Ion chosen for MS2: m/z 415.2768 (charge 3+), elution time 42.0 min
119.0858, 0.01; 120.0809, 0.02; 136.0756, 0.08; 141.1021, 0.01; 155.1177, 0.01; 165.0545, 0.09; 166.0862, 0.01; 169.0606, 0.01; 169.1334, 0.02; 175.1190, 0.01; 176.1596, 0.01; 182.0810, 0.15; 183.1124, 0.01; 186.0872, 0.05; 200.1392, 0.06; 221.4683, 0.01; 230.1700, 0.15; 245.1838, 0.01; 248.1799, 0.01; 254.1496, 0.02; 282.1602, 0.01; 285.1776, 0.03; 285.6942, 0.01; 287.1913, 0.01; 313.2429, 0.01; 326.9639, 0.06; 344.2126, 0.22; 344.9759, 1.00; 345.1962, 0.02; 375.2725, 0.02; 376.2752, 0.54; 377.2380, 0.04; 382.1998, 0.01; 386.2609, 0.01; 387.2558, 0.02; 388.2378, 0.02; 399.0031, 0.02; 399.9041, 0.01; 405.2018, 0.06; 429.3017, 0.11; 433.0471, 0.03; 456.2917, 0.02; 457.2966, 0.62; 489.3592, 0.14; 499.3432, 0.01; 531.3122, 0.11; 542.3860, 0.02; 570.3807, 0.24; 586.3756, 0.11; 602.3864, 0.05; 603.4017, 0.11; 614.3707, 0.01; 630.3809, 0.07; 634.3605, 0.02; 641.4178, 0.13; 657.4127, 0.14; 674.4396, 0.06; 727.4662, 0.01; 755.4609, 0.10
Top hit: [+229.1629]-NLLANLK[+229.1629]
How sure: 99%
Modified residues: a TMT 6/10/11-plex tag on the N-terminus and a TMT 6/10/11-plex tag on K7 | Monoisotopic mass: 1242.8066 Da | Precursor error: +1.6 ppm | Bonds covered: 6 of 6 | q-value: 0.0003 | Protein: Sec translocon accessory complex subunit YajC (yajC, A0A6P1ZHS1) | Residues: 55-61 | Species: Oceanidesulfovibrio marinus | Precursor neutral mass: 1242.809 Da | Stretches of unproven order: none
Peaks accounted for:
376.2752,y1
489.3592,y2
245.1838,y2²⁺
603.4017,y3
674.4396,y4
344.2126,b1
457.2966,b2
570.3807,b3
641.4178,b4
755.4609,b5
586.3756,y3-NH3
657.4127,y4-NH3
429.3017,a2
542.3860,a3
727.4662,a5
186.0872,AN internal
230.1700,cleaved tag

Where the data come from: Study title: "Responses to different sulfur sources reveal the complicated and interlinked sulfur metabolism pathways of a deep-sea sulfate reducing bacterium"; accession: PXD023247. Sample from Oceanidesulfovibrio marinus. Experimental condition: run type: fraction series; strain: CS1; material: cells. Proteolysis: trypsin. Setup: Q Exactive Plus, HCD.